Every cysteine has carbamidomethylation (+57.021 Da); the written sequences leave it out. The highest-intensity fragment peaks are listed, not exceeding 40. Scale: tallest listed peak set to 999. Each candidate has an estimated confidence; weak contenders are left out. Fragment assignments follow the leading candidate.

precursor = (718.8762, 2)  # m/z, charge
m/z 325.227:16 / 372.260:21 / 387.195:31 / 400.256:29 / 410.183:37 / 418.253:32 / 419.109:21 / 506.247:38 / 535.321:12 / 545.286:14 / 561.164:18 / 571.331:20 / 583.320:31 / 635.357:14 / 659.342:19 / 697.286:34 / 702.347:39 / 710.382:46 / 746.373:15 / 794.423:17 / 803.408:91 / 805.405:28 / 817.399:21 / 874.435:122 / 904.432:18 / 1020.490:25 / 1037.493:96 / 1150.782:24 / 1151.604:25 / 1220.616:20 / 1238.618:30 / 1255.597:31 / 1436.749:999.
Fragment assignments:
372.260 a4
400.256 b4
659.342 y5
746.373 y6
803.408 y7
874.435 y8
1037.493 y9
1436.749 precursor
Best match: KASIYAGSNEIQR
Confidence: highly likely
PTMs: none | Molecular formula: C61H101N19O21 | Theoretical neutral mass: 1435.7419 Da | Error: -2.8 ppm | Intensity explained: 69% | Source protein: Acyl-CoA dehydrogenase (CCNA_02215, A0A0H3C9U5) | Measured neutral mass: 1435.738 Da | Order not shown by the fragments: K1-I4, N9-R13

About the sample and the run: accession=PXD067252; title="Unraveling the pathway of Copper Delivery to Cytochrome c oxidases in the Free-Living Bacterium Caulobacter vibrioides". Derived from Caulobacter vibrioides NA1000. Recorded for this sample: strain: NA1000; material: whole cells. Enzymatic digestion was performed using trypsin. Measured on timsTOF Pro.